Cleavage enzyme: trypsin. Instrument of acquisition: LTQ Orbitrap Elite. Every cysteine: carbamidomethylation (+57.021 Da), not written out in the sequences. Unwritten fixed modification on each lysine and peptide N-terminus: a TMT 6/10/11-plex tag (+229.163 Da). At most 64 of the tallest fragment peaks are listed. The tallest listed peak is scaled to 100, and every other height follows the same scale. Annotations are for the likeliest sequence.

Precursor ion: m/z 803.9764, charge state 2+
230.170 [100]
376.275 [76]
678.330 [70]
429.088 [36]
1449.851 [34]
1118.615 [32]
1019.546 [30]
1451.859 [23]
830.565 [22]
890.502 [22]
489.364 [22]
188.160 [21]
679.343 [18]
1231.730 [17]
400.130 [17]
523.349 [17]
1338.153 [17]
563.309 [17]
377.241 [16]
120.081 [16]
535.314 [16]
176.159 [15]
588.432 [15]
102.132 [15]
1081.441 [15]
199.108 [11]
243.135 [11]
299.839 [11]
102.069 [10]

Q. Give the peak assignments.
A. [(120.08, "Imm-F"), (230.17, "whole tag"), (243.14, "int LE"), (376.28, "y(1)"), (377.24, "b(1)"), (489.36, "y(2)"), (535.31, "a(3)"), (563.31, "b(3)"), (588.43, "y(3)"), (678.33, "b(4)"), (830.57, "y(5)"), (890.50, "b(6)"), (1019.55, "b(7)"), (1118.62, "b(8)")]

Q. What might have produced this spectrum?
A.
- FGEDVLEVIK | 99%

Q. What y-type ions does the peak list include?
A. y1, y2, y3 and y5.

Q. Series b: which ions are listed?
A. b1, b3, b4, b6, b7 and b8.

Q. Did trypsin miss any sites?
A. Count: 0.